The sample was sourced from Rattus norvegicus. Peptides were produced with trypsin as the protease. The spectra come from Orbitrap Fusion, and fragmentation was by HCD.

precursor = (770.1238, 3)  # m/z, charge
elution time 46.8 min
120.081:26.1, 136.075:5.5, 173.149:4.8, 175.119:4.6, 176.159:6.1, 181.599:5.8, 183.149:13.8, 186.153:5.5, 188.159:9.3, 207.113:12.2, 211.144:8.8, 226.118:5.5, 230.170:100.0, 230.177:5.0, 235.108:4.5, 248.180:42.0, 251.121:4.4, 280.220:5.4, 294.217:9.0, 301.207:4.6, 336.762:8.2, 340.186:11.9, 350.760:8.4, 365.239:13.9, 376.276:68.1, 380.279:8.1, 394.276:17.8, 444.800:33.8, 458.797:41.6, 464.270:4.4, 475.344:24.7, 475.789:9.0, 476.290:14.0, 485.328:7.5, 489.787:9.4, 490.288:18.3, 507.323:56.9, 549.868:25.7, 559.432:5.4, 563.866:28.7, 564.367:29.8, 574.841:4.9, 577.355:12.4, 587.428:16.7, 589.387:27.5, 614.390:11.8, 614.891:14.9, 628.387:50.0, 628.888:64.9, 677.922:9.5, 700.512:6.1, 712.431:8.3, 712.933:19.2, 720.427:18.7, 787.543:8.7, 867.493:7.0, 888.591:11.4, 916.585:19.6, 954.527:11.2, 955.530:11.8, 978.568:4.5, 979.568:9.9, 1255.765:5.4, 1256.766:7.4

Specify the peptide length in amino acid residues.
14 amino acid residues.

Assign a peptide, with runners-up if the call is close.
[TMT6plex]-K[TMT6plex]LSEPLEVSFMNVK[TMT6plex] (high)

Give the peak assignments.
120.081 imm F; 183.149 internal PL-CO; 207.113 internal SF-CO; 211.144 internal PL; 230.170 tag ion; 235.108 internal SF; 294.217 b1²⁺; 340.186 internal EPL; 350.760 b2²⁺; 376.276 y1; 394.276 b3²⁺; 458.797 b4²⁺; 475.344 y2; 507.323 b5²⁺; 559.432 a1; 563.866 b6²⁺; 564.367 b6²⁺ 13C; 587.428 b1; 589.387 y3; 628.387 b7²⁺; 628.888 b7²⁺ 13C; 677.922 b8²⁺; 700.512 b2; 712.431 b9-H2O²⁺; 720.427 y4; 787.543 b3; 867.493 y5; 888.591 a4; 916.585 b4; 954.527 y6; 955.530 y6 13C; 1255.765 b7; 1256.766 b7 13C

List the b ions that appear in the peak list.
b1, b2, b3, b4, b5, b6, b7 and b8.

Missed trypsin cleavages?
Missed cleavage count: 1; located after K1.

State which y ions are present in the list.
y1, y2, y3, y4, y5 and y6.